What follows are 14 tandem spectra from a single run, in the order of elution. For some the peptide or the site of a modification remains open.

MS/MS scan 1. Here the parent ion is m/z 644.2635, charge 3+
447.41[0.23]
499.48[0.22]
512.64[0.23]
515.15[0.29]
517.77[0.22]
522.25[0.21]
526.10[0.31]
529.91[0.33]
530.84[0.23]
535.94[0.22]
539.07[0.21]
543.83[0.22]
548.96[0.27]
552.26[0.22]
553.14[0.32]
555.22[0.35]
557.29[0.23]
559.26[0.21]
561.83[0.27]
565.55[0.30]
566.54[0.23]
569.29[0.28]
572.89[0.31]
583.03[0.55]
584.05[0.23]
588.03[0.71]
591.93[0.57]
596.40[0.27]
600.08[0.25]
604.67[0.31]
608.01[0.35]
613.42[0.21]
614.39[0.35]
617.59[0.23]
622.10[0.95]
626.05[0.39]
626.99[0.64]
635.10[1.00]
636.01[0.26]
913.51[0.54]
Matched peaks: no ion series assigned
Possible identities: no reliable match

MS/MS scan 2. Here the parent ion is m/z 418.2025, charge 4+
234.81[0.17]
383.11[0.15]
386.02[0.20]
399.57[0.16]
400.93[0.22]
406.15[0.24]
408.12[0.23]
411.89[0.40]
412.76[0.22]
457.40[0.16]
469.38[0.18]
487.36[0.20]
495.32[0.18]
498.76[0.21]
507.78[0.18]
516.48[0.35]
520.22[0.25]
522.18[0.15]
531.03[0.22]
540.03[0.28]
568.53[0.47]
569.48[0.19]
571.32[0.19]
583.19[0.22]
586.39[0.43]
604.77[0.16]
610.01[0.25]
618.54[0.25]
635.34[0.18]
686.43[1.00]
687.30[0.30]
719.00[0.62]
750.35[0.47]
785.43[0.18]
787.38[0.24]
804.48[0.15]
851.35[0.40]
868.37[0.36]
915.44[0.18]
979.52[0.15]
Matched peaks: no ion series assigned
Possible identities: unidentified

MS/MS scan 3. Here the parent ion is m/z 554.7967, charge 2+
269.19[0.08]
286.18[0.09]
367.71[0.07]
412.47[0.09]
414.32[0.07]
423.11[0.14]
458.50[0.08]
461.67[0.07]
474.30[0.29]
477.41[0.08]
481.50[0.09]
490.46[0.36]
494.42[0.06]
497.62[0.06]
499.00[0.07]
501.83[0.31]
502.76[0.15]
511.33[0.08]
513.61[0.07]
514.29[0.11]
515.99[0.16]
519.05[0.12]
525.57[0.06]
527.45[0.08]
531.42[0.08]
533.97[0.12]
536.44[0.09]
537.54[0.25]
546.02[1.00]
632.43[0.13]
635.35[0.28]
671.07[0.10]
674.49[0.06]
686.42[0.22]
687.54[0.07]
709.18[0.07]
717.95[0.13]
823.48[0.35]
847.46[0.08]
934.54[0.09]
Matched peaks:
ion	m/z
y4	474.30
y6 +PD	686.42
y7 +H	823.48
y7(2+)	412.47
y8(2+) +R	490.46
b2 +ER	286.18
b3 +H	423.11
b5 +PD	635.35
b6(2+) +V	367.71
b7 +L	847.46
b8 +S	934.54
b2-NH3	269.19
parent-H2O(2+)	546.02
y6+i	687.54
Possible identities:
  ERHPDVLSR 90%
Modified residues: none | Explained intensity: 54% | Bond coverage: 7 of 8

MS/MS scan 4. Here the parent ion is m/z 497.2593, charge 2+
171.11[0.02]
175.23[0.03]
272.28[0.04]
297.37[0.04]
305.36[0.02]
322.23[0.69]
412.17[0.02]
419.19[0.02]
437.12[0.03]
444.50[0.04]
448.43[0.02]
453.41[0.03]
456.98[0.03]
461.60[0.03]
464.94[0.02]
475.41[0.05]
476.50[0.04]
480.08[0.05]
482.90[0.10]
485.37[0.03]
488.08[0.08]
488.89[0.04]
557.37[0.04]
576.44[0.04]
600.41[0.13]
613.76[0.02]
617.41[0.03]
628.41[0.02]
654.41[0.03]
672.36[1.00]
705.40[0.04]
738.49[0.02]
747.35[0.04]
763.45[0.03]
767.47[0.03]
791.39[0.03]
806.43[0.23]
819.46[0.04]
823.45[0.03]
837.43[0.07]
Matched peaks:
ion	m/z
y1 +R	175.23
y2 +F	322.23
y3 +D	437.12
y6 +TER	823.45
b2 +AV	171.11
b3 +T	272.28
b5 +ER	557.37
b6 +D	672.36
b7 +F	819.46
y3-H2O	419.19
y4-NH3	576.44
y5-NH3	705.40
y6-NH3	806.43
b6-H2O	654.41
Possible identities:
  AVTERDFR 95%
Modified residues: none | Explained intensity: 69% | Bond coverage: 5 of 7

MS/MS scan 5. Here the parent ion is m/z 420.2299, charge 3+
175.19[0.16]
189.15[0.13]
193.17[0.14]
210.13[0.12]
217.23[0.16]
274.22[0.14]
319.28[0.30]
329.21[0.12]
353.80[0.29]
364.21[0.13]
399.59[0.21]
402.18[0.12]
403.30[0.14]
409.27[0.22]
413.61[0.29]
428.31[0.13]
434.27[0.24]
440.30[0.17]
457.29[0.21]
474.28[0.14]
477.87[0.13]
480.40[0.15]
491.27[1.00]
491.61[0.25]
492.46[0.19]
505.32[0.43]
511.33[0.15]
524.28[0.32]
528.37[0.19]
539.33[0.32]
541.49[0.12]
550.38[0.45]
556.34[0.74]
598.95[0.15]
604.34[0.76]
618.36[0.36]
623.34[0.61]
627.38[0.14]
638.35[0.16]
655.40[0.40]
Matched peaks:
ion	m/z
y4(2+)	217.23
y7(2+) +QKQ	409.27
b9(2+)	457.29
Possible identities:
  GTVSPQKQSAQK 25%

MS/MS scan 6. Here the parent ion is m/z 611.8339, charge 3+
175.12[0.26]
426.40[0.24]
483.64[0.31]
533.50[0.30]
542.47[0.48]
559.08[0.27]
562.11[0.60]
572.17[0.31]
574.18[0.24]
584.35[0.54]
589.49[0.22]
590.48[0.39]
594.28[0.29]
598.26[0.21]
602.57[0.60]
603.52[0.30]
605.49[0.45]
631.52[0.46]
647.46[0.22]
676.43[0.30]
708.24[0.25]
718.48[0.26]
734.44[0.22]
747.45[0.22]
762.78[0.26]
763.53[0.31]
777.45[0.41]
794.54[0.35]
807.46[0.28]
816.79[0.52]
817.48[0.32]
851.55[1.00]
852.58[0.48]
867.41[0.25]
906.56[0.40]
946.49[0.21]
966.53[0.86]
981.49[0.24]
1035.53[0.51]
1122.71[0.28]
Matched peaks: no ion series assigned
Possible identities: unassigned

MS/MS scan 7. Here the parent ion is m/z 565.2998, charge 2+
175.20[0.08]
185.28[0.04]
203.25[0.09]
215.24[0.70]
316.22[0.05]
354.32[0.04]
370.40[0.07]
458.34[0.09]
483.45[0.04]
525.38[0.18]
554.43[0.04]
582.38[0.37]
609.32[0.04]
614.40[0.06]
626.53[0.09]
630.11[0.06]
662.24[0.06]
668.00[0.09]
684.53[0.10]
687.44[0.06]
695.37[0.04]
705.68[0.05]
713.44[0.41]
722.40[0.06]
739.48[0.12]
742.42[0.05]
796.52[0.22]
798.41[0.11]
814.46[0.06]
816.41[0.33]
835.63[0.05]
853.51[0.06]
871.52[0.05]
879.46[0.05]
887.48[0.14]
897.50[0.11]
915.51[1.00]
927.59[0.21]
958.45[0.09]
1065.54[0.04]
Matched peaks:
ion	m/z
y2 +PV	215.24
y7	739.48
y7(2+)	370.40
y8 +G	796.52
y9 +M	927.59
b2 +TT	203.25
b7	687.44
b8 +E	816.41
b9 +V	915.51
b9(2+)	458.34
y5-NH3	554.43
y7-NH3	722.40
b2-H2O	185.28
b3-H2O	316.22
b8-H2O	798.41
b9-H2O	897.50
a2	175.20
a9	887.48
Possible identities:
  TTMGPAKEVPV 98%
Modified residues: none | Explained intensity: 63% | Bond coverage: 6 of 10

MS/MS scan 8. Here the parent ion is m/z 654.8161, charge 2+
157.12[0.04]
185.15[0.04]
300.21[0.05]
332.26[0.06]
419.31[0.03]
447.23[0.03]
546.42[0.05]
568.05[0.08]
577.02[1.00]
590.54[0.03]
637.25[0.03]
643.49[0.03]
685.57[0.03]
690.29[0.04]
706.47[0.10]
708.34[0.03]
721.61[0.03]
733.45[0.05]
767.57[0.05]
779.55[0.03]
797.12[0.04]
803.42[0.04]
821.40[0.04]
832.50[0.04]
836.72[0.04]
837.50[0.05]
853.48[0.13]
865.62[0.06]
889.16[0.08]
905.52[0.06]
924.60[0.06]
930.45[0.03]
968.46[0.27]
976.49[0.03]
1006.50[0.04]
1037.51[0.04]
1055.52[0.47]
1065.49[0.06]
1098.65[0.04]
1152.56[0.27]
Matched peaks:
ion	m/z
y3 +GQK	332.26
y5 +TI	546.42
y6 +C(+57.02)	706.47
y7 +F	853.48
y8 +D	968.46
y9 +S	1055.52
y10 +P	1152.56
y10(2+)	577.02
b2 +GV	157.12
y9-H2O	1037.51
a10	1006.50
Possible identities:
  GVPSDFC(+57.02)TIGQK 98%
Modified residues: carbamidomethylation on C7 | Explained intensity: 67% | Bond coverage: 7 of 11

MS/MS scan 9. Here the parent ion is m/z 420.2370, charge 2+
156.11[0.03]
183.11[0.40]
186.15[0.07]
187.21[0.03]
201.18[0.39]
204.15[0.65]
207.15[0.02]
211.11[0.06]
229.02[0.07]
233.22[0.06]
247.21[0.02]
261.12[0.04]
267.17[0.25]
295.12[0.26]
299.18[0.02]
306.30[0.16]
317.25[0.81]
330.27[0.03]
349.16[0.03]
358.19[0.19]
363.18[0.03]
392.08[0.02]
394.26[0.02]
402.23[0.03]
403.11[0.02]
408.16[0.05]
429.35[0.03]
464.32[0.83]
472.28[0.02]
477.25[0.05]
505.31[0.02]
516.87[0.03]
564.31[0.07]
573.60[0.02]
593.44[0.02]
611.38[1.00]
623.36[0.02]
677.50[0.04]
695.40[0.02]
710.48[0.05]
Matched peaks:
ion	m/z
y2 +GK	204.15
y3 +L	317.25
y4 +F	464.32
y5 +F	611.38
y5(2+)	306.30
y6 +V	710.48
b2 +EV	229.02
y2-H2O	186.15
y3-H2O	299.18
b2-H2O	211.11
b3-H2O	358.19
b4-H2O	505.31
a2	201.18
Possible identities:
  EVFFLGK 95%
Modified residues: none | Explained intensity: 72% | Bond coverage: 5 of 6

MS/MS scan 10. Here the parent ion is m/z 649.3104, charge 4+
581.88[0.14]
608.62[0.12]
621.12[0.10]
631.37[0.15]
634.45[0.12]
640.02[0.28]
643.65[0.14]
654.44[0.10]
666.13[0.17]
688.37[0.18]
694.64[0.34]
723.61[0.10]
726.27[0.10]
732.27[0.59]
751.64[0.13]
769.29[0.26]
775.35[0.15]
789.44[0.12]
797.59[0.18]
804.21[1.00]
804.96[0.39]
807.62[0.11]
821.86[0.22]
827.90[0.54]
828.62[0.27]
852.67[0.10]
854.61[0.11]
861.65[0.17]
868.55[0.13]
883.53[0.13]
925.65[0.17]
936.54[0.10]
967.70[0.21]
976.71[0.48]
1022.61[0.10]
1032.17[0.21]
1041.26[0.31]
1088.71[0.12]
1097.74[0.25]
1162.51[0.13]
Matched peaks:
ion	m/z
y10(2+)	666.13
y11(2+) +D	723.61
y13(2+) +EF	861.65
y15(2+) +TE	976.71
y16(2+) +E	1041.26
y16(3+)	694.64
y17(2+) +L	1097.74
y17(3+)	732.27
y18(2+) +E	1162.51
y18(3+)	775.35
y20(3+) +AS	827.90
b20(3+)	807.62
b7-H2O or y17-H2O(3+)	726.27
b14(2+) or y19(3+)	804.21
Possible identities:
  IASELETEEFDDIDRELERER 95%
Modified residues: none | Explained intensity: 51% | Bond coverage: 9 of 20

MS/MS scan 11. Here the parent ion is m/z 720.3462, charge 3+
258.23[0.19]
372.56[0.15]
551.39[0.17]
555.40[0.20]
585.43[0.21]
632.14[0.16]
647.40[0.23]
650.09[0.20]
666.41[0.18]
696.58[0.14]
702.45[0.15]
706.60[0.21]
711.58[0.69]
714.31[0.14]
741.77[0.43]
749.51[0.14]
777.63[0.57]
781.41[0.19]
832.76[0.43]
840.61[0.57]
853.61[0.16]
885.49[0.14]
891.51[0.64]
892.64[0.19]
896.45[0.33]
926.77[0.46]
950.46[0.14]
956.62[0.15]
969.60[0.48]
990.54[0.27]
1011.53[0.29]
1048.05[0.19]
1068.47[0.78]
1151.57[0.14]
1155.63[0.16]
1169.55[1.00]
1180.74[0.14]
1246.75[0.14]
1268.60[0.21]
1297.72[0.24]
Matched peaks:
ion	m/z
y5	551.39
y6 +D	666.41
y7 +D	781.41
y8 +D	896.45
y9 +D	1011.53
y10 +G	1068.47
y11 +T	1169.55
y11(2+)	585.43
y12 +V	1268.60
b5	647.40
b7 +PF	891.51
b8 +V	990.54
b15(2+)	840.61
y11-H2O	1151.57
y17-H2O(2+)	950.46
b7+i	892.64
Possible identities:
  LKEEFPFVTGDDDDAFSVK 99%
Modified residues: none | Explained intensity: 48% | Bond coverage: 10 of 18

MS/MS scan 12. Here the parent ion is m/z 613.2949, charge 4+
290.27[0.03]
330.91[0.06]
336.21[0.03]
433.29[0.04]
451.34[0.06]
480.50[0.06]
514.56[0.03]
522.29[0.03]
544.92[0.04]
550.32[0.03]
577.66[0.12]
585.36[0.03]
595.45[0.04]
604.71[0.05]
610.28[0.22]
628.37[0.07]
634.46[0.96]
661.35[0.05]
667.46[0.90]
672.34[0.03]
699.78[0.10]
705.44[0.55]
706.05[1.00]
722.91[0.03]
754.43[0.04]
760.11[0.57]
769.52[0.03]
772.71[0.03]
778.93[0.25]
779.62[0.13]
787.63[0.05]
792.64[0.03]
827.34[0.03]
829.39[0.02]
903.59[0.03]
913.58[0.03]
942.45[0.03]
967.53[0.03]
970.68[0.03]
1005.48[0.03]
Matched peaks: no ion series assigned
Possible identities: none found

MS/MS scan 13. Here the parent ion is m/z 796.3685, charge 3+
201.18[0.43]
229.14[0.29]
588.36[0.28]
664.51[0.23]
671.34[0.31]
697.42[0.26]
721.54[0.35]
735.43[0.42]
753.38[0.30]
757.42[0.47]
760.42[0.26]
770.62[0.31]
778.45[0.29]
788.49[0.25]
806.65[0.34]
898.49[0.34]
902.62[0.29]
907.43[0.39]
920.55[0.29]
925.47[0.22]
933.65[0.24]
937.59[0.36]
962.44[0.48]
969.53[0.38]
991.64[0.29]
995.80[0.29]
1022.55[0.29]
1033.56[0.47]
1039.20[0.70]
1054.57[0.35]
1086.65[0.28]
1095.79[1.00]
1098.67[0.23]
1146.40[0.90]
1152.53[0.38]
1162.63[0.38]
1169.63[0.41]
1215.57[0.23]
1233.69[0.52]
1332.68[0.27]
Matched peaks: no ion series assigned
Possible identities: unassigned

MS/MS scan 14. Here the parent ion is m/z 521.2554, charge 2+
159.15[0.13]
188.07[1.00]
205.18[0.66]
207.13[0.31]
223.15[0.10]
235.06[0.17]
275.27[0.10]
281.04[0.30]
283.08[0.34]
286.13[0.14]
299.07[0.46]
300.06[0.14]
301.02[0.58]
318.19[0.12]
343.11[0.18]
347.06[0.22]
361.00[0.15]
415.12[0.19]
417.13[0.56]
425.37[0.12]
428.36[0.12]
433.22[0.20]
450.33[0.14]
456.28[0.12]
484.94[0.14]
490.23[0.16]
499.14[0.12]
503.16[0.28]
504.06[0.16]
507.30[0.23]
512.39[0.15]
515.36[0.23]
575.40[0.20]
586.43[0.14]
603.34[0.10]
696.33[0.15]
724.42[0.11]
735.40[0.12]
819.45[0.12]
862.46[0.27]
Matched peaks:
ion	m/z
y1 +W	205.18
y2 +L	318.19
y4 +DG	490.23
y5 +L	603.34
b2 +AY	235.06
b7	724.42
b8-H2O	819.45
a2	207.13
parent-H2O(2+)	512.39
Imm-W	159.15
Possible identities:
  AYFGLDGLW 85%
Modified residues: none | Explained intensity: 22% | Bond coverage: 5 of 8

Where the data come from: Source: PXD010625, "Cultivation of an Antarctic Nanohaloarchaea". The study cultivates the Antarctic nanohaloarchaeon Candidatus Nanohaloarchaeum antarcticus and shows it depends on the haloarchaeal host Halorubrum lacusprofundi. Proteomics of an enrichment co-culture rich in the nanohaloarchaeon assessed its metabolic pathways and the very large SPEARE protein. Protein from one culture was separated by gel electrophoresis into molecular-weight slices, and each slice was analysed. Sample conditions: run type: fraction series; organism: Candidatus Nanohaloarchaeum antarcticus with Halorubrum lacusprofundi (enrichment co-culture); material: cells (whole cell protein extract); extract: SDS-PAGE gel slice, in-gel trypsin digest; fraction: gel slice below 52 kDa. Enzymatic digestion was performed using trypsin. Run on Orbitrap Fusion Lumos. Fragment tolerance: 0.5 m/z.